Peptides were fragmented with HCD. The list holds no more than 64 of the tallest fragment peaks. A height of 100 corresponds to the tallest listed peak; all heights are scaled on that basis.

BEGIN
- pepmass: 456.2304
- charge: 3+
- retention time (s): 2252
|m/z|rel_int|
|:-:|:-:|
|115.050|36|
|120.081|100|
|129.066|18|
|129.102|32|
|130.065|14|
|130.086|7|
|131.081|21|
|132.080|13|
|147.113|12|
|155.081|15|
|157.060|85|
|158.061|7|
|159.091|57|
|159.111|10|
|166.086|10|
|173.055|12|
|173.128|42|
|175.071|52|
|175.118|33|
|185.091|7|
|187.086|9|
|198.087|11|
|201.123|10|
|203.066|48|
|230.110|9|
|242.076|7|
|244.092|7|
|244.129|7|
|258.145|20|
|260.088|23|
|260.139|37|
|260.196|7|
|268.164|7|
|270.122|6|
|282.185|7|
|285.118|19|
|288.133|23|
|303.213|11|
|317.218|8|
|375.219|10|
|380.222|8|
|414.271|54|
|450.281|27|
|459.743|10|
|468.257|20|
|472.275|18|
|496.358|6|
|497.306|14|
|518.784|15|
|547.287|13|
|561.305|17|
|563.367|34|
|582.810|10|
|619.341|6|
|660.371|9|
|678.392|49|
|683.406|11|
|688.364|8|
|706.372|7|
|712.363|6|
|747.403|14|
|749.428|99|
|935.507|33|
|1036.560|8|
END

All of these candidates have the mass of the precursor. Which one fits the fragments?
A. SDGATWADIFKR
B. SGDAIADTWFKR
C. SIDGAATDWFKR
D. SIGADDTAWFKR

Which one? A, SDGATWADIFKR.

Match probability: 99%
Explained peaks: {"175.118": "y1+", "303.213": "y2+", "450.281": "y3+", "563.367": "y4+", "282.185": "y4++", "678.392": "y5+", "749.428": "y6+", "375.219": "y6++", "935.507": "y7+", "468.257": "y7++", "1036.560": "y8+", "518.784": "y8++", "582.810": "y10++", "203.066": "b2+", "260.088": "b3+", "459.743": "y7-NH3++", "242.076": "b3-H2O+", "175.071": "a2+", "129.066": "internal GA", "173.055": "internal DG", "244.092": "internal DGA", "260.139": "internal TW-CO", "270.122": "internal TW-H2O", "288.133": "internal TW", "120.081": "imm(F)", "159.091": "imm(W)"}